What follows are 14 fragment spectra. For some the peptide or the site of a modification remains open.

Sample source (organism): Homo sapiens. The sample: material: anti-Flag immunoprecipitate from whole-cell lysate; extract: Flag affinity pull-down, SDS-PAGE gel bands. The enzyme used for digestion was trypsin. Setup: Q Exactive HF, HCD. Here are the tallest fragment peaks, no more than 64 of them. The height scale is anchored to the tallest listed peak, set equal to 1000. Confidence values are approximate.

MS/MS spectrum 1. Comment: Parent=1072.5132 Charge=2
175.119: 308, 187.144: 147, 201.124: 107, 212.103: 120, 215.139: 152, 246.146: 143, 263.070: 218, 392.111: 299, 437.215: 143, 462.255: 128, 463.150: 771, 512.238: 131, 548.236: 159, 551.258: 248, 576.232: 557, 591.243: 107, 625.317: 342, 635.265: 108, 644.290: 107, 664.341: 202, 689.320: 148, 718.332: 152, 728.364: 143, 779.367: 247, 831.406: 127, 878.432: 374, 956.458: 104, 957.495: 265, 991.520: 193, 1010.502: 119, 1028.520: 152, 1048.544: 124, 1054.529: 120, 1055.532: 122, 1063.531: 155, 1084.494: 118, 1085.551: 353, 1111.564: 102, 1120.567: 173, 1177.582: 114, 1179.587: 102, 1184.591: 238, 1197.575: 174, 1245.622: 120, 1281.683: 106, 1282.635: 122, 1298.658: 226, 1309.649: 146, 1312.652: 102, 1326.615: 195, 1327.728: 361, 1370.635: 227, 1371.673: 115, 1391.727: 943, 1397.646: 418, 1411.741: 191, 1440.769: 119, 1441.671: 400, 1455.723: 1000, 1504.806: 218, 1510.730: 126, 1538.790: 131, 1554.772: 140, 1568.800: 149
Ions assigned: y4 (462.255), y5 +Y (625.317), y12 (1455.723), y12++ (728.364), y13 +L (1568.800), b2 +DM[Oxidation] (263.070), b3 +E (392.111), b4 +A (463.150), b5 +L (576.232), b6 +L (689.320), b5-CH4SO (512.238), a5 (548.236)
Leading candidate: DM[Oxidation]EALLPLM[Dioxidation]NMVIYSIDK
Conf.: 25%
Other contenders: DM[Oxidation]EALLPLMNM[Dioxidation]VIYSIDK [15%]

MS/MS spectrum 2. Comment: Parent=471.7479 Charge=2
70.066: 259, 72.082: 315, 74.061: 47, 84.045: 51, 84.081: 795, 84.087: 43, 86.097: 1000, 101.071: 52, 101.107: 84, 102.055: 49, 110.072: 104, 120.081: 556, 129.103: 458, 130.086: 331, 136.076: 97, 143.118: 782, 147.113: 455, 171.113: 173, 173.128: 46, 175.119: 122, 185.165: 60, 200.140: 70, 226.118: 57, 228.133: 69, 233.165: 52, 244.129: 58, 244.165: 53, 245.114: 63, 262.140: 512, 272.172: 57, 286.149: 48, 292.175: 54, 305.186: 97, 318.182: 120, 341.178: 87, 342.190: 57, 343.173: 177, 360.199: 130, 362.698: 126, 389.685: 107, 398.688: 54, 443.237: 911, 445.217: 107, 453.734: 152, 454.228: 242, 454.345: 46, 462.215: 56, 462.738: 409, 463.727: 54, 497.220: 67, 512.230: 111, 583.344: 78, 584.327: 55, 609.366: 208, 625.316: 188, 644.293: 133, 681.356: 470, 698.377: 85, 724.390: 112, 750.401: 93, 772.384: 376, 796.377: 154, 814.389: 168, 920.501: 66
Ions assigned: y1 +K (147.113), y2 +D (262.140), y4 +ID[Cation:Na] (512.230), y5 +I (625.316), y6 +F (772.384), y7++ +L (443.237), b2 +GL (171.113), b3 +F (318.182), b6 +IID[Cation:Na] (681.356), b7 +D (796.377), y1-H2O (129.103), y1-NH3 (130.086), y2-H2O (244.129), y2-NH3 (245.114), a2 (143.118), p-H2O++ (462.738), imm. K-NH3 (84.081), imm. L/I (86.097), imm. K (101.107), imm. F (120.081)
Leading candidate: GLFIIDDK and a sodium ion in place of a proton (+21.982 Da), position not fixed by the fragments
Conf.: 90%

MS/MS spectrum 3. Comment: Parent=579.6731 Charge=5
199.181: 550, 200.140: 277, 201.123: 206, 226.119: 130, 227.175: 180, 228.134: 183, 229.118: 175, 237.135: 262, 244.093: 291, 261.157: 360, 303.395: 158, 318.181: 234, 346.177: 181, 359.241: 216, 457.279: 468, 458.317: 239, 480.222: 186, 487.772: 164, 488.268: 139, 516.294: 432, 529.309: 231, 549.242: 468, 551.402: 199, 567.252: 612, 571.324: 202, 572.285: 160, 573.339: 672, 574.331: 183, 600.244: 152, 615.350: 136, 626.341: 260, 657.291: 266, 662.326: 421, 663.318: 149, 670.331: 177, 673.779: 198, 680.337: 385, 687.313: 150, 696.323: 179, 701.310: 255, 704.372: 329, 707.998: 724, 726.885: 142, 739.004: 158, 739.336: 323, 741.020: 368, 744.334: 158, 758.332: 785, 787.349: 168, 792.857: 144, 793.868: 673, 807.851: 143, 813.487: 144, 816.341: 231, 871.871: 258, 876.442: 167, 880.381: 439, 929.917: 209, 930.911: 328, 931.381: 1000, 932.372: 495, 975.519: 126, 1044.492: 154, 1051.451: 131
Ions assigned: y2 +NK (261.157), y4 +PV (457.279), y11++ (600.244), y12++ +F (673.779), y14++ +NI (787.349), y15++ +W (880.381), y16++ +V (929.917), y18++ +DQ (1051.451), b2 +VH (237.135), b4 +NE (480.222), b5 +S (567.252), b6 +I (680.337), y15-NH3++ (871.871), b5-H2O (549.242), b6-H2O (662.326), b6-NH3 (663.318)
Leading candidate: VHNESILDQVWNIFSEASNSEPVNK with a calcium ion in place of two protons (+37.947 Da) (unlocalised)
Conf.: 90%

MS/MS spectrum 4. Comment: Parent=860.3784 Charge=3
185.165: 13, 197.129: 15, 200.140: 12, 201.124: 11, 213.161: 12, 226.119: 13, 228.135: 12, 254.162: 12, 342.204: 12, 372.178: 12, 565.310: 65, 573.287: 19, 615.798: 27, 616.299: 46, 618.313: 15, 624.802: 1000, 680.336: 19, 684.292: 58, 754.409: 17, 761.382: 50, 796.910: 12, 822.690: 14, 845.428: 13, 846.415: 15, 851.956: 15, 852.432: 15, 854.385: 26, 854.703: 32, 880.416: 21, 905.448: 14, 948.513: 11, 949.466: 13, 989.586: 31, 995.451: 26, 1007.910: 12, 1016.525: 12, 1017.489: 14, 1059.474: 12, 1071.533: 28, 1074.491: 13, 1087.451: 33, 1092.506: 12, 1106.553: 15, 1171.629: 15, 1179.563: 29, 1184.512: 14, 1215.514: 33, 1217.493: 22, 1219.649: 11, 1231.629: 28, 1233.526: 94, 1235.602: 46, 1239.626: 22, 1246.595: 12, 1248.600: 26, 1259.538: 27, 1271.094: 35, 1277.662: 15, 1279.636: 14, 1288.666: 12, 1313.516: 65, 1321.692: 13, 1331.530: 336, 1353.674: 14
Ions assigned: y5 (565.310), y6 +D (680.336), y8 +AE (880.416), y9 +D (995.451), y11 +PR (1248.600), y11++ (624.802), y20++ (1184.512), b10 (1087.451), b12 +ED (1331.530), b18++ (1007.910), y11-H2O++ (615.798), b12-H2O (1313.516), p-NH3+++ (854.703), int. PR (254.162), int. PRDAED (684.292)
Leading candidate: GGPPFAFVEFEDPRDAEDAVYGR and a calcium ion in place of two protons (+37.947 Da), position not fixed by the fragments
Conf.: 40%

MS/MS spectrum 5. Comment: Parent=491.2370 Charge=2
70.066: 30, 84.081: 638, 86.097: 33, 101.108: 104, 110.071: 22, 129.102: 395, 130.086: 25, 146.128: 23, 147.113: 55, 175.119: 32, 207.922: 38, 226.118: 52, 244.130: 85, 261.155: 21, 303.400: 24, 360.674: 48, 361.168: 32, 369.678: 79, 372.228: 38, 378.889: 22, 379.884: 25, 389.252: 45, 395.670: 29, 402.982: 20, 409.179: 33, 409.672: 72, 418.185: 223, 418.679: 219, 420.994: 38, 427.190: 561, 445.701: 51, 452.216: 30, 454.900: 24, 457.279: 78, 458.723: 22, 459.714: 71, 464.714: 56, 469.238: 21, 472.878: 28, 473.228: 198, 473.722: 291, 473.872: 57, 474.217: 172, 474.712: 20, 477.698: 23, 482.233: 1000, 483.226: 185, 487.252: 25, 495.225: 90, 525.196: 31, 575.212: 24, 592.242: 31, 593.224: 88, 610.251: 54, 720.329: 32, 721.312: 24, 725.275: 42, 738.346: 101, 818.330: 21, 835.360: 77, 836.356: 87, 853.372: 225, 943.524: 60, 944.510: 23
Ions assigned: y1 +K (147.113), y2 +N (261.155), y4 +PV (457.279), y5 +D[Cation:Ca] (610.251), y6 +K (738.346), y6++ (369.678), y7 +D (853.372), y7++ (427.190), b2 +KD (244.130), b3 +K (372.228), b4 +D[Cation:Ca] (525.196), b6 +PV (721.312), b6++ (361.168), b7 +N (835.360), b7++ (418.185), y1-H2O (129.102), y1-NH3 (130.086), y5-H2O (592.242), y5-NH3 (593.224), y6-H2O (720.329), y6-H2O++ (360.674), y7-NH3 (836.356), y7-NH3++ (418.679), b2-H2O (226.118), b7-NH3 (818.330), b7-H2O++ (409.179), b7-NH3++ (409.672), a1 (101.108), p-H2O++ (482.233), imm. P (70.066), imm. K-NH3 (84.081)
Leading candidate: KDKDPVNK plus a calcium ion in place of two protons (+37.947 Da), site not determined
Conf.: 90%

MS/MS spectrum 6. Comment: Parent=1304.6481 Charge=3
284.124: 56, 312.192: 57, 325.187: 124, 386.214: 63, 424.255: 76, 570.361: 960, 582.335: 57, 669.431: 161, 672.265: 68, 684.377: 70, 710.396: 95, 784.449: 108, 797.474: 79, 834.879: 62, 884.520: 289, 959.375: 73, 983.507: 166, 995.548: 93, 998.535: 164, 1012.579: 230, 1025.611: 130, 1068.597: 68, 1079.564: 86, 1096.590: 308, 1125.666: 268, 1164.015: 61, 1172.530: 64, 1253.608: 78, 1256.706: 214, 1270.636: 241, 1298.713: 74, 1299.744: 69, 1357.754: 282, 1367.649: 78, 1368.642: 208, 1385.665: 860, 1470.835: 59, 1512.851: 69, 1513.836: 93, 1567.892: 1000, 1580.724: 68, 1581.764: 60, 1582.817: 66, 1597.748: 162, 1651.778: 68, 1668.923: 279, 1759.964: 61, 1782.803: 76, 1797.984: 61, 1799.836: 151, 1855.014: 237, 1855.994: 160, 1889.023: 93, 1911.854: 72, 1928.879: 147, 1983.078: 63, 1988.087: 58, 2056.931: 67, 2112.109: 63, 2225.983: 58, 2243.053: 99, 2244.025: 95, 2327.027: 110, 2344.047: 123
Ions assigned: y5 (570.361), y6 +V (669.431), y8 +SQ (884.520), y9 +Q (1012.579), y10 +L (1125.666), y11 +M (1256.706), y12 +T (1357.754), y13 +L (1470.835), y14 +P (1567.892), y14++ (784.449), y15 +T (1668.923), y16 +E (1797.984), y17 +G (1855.014), y18 +Q (1983.078), y19 +E (2112.109), b3 +QTR (386.214), b5 +PV (582.335), b6 +Q (710.396), b8 +SW (983.507), b9 +L (1096.590), b10 +C[Propionamide] (1270.636), b11 +D (1385.665), b13 +PD (1597.748), b15 +AM (1799.836), b16 +E (1928.879), b17 +Q (2056.931), b20 +GET (2344.047), b20++ (1172.530), y9-NH3 (995.548), b9-NH3 (1079.564), b10-NH3 (1253.608), b11-H2O (1367.649), b11-NH3 (1368.642), b13-NH3 (1580.724), b15-NH3 (1782.803), b16-NH3 (1911.854), b19-NH3 (2225.983), b20-NH3 (2327.027), b20-NH3++ (1164.015), a9 (1068.597), int. PDA (284.124), int. TPL (312.192), int. PVQ (325.187), int. VPNI (424.255), int. PDAMEQ (672.265), int. PLTMLQ (684.377)
Leading candidate: QTRPVQSWLC[Propionamide]DPDAMEQGETPLTMLQSQVPNIVK via the M+1 peak
Conf.: 99%

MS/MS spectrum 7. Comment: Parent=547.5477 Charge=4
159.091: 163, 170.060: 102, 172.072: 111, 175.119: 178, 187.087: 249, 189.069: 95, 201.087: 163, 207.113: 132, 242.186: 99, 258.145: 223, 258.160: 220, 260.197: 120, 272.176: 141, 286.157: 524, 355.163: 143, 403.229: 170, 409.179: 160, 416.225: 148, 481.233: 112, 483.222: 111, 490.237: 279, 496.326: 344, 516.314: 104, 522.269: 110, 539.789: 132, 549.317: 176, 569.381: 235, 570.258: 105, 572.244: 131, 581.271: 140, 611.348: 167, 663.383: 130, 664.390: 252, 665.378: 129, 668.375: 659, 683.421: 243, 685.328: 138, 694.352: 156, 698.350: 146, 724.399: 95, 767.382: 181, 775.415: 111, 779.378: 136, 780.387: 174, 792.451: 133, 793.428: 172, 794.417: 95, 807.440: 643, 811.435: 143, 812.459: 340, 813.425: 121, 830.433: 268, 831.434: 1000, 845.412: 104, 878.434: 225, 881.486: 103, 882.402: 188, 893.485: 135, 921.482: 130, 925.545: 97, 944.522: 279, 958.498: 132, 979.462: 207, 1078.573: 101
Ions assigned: y2 +LK (260.197), y4 +HV (496.326), y5 +N[Deamidated] (611.348), y6 +G (668.375), y7 +Y (831.434), y7++ (416.225), y8 +L (944.522), b2 +VW (286.157), b8 (881.486), y2-H2O (242.186), b6-NH3 (664.390), b10-H2O (1078.573), b10-H2O++ (539.789), b14-NH3++ (780.387), a2 (258.160), int. PGAE (355.163), int. PGAEQ (483.222), imm. W (159.091)
Leading candidate: VWIKPGAEQSFLYGN[Deamidated]HVLK
Conf.: 90%

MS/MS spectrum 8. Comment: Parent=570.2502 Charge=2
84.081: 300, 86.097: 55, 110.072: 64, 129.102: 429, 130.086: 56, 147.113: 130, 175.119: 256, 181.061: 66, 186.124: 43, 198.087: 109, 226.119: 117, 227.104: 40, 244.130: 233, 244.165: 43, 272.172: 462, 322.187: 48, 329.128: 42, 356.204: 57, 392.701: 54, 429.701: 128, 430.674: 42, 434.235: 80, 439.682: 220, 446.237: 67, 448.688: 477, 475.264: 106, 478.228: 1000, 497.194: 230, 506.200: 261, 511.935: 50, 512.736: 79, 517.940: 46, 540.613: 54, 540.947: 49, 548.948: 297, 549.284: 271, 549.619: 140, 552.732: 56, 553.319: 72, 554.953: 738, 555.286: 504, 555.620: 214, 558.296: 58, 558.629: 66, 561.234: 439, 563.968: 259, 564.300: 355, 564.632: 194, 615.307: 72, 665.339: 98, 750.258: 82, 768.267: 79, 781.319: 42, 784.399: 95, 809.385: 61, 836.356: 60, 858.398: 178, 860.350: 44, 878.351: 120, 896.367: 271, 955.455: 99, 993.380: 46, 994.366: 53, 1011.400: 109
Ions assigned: y1 +K (147.113), y7 (896.367), y7++ (448.688), y8 +D (1011.400), y8++ (506.200), b2 +KD (244.130), b8 (993.380), b8++ (497.194), y1-H2O (129.102), y1-NH3 (130.086), y7-H2O (878.351), y7-H2O++ (439.682), y8-NH3 (994.366), b2-H2O (226.119), b2-NH3 (227.104), int. PEQE[Cation:Ca]VE (750.258), imm. K-NH3 (84.081)
Leading candidate: KDPEQEVEK with a calcium ion in place of two protons (+37.947 Da); the site is not settled
Conf.: 25%

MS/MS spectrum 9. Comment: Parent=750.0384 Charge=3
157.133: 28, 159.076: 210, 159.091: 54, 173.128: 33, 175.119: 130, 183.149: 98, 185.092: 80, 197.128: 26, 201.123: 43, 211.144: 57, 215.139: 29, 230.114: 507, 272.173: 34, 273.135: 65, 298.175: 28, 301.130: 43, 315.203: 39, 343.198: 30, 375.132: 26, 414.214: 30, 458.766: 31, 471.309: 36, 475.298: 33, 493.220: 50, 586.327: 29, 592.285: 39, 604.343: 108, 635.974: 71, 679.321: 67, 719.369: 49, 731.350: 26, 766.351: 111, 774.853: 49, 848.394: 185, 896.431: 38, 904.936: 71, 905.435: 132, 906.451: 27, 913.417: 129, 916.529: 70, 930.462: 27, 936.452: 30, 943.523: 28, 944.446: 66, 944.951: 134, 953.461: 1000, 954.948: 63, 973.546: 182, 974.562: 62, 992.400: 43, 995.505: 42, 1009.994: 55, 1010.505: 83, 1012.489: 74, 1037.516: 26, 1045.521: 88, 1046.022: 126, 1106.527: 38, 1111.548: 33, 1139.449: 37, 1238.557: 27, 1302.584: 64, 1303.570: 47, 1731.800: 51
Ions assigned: none
Leading candidate: unassigned

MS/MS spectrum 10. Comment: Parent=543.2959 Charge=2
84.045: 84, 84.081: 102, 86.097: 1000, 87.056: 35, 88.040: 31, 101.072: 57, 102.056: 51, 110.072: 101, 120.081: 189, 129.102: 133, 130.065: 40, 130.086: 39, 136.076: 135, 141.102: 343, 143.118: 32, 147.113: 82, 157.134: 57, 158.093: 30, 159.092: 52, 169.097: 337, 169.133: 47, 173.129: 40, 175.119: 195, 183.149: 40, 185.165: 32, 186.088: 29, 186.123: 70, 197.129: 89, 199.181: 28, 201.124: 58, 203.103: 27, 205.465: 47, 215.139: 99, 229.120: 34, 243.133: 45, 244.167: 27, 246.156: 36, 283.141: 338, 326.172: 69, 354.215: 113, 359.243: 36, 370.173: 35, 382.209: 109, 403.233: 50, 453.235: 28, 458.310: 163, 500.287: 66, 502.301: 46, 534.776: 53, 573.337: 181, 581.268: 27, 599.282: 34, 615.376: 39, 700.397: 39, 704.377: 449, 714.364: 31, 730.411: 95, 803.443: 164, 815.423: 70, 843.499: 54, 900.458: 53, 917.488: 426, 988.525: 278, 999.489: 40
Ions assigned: y1 +R (175.119), y2 +A (246.156), y3 +I (359.243), y4 +V (458.310), y5 +D (573.337), y6 +M (704.377), y7 +V (803.443), y8 +N (917.488), y9 +A (988.525), b2 +PA (169.097), b3 +N (283.141), b4 +V (382.209), y1-NH3 (158.093), y8-NH3 (900.458), a2 (141.102), a4 (354.215), p-NH3++ (534.776), int. AN (186.088), imm. L/I (86.097), imm. N (87.056), imm. D (88.040)
Leading candidate: PANVMDVIAR
Conf.: 99%

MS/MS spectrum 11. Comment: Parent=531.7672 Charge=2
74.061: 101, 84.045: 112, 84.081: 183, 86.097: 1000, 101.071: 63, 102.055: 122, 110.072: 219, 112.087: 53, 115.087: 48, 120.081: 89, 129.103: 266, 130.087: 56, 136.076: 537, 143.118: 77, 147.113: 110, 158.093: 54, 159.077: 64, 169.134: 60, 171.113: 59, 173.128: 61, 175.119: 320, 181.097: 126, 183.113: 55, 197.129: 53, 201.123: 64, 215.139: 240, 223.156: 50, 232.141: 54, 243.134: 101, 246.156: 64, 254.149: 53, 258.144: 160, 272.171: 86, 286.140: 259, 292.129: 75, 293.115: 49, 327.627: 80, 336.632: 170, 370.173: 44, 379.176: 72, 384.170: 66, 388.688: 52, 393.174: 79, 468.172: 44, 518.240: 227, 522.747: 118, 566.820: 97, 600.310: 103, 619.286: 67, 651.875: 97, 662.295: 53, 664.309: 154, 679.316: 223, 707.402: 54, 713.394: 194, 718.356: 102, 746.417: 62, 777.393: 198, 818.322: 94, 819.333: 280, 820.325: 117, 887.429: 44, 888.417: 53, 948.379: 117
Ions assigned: y1 +R (175.119), y2 +P (272.171), y6 (664.309), y7 +L (777.393), b2 +[Carbamidomethyl]-VE (286.140), b8 (888.417), y1-NH3 (158.093), y6-CH4SO (600.310), y7-CH4SO (713.394), a1 (129.103), a2 (258.144), imm. T (74.061), imm. E-H2O (84.045), imm. L/I (86.097), imm. E (102.055), imm. R-NH3 (112.087)
Leading candidate: [Carbamidomethyl]-VELSTGM[Oxidation]PR
Conf.: 40%

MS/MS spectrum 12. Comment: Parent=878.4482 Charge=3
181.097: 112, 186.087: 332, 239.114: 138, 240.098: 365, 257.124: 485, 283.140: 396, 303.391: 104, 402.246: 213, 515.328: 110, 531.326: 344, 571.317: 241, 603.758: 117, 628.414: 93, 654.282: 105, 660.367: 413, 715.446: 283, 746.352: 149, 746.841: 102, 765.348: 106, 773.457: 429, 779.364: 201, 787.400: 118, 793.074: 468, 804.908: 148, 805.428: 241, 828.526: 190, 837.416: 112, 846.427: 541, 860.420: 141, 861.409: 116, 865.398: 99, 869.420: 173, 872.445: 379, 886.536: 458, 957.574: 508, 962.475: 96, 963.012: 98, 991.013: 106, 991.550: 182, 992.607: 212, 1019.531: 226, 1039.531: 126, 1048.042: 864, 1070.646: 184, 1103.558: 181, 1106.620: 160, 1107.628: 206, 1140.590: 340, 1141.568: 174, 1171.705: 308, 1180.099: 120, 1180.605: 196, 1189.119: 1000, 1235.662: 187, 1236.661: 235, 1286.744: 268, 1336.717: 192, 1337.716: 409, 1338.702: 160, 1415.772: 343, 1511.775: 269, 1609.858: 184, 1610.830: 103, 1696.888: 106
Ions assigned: none
Leading candidate: none found

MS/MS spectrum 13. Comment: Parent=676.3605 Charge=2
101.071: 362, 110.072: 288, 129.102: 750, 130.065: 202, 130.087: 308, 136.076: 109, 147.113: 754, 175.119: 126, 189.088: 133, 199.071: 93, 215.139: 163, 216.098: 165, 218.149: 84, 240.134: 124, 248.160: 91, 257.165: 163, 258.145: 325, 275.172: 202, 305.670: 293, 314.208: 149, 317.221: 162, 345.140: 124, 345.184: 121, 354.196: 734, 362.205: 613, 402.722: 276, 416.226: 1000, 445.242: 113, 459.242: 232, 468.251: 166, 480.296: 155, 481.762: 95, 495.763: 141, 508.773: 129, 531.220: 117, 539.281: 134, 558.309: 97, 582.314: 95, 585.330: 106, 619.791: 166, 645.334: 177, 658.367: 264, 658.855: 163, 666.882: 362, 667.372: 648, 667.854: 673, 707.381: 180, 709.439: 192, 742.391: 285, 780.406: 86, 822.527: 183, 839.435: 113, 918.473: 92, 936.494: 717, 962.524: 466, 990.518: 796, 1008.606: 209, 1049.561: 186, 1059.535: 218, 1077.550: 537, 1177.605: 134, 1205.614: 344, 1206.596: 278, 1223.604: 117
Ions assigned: y1 +K (147.113), y2 +Q (275.172), y3 +S (362.205), y5 +PW (645.334), y6 +P (742.391), y7 +P (839.435), y8 +P (936.494), y10++ +AR (582.314), b2 +ST (189.088), b4 +AR (416.226), b6++ +PP (305.670), b7 +P (707.381), b7++ (354.196), b8++ +P (402.722), b9 +W (990.518), b9++ (495.763), b10 +S (1077.550), b10++ (539.281), b11 +Q (1205.614), y1-H2O (129.102), y1-NH3 (130.087), y2-NH3 (258.145), b10-H2O (1059.535), a9 (962.524), a10 (1049.561), p-NH3++ (667.854), int. SQ (216.098), imm. Q (101.071)
Leading candidate: STARPPPPWSQK
Conf.: 99%

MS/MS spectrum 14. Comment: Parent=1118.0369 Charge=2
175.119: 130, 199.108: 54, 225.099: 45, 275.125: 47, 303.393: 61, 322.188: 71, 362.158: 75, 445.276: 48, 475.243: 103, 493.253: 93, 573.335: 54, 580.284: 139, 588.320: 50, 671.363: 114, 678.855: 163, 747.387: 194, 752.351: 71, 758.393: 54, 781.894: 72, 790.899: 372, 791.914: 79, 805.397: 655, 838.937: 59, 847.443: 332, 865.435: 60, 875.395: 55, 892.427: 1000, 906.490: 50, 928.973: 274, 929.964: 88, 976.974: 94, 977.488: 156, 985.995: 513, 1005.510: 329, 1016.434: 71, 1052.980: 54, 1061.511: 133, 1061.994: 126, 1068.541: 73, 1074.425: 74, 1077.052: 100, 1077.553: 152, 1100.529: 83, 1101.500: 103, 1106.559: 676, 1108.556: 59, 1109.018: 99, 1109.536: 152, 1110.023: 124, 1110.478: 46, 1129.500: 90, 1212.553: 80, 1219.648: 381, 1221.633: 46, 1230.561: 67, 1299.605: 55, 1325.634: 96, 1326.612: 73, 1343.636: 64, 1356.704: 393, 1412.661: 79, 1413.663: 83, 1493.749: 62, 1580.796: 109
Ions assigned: y1 +R (175.119), y2 +F (322.188), y4 +GN (493.253), y5 +S (580.284), y7 +PQ (805.397), y8 +S (892.427), y9 +I (1005.510), y10 +T (1106.559), y11 +L (1219.648), y12 +H (1356.704), y12++ (678.855), y13 +H (1493.749), y13++ (747.387), y14 +S (1580.796), y14++ (790.899), y15++ +L (847.443), y16++ +Y (928.973), y17++ +N (985.995), b8 (1016.434), b9 +L (1129.500), b10 +T (1230.561), b11 +I (1343.636), y4-H2O (475.243), y8-NH3 (875.395), y14-H2O++ (781.894), y15-NH3++ (838.937), y17-NH3++ (977.488), y18-NH3++ (1052.980), b10-H2O (1212.553), b11-H2O (1325.634), b11-NH3 (1326.612), b12-H2O (1412.661), int. SH (225.099), int. HH (275.125), int. SHH (362.158), b12-H2O M+1 (1413.663)
Leading candidate: LC[Trioxidation]NYLSHHLTISPQSGNFR
Conf.: 90%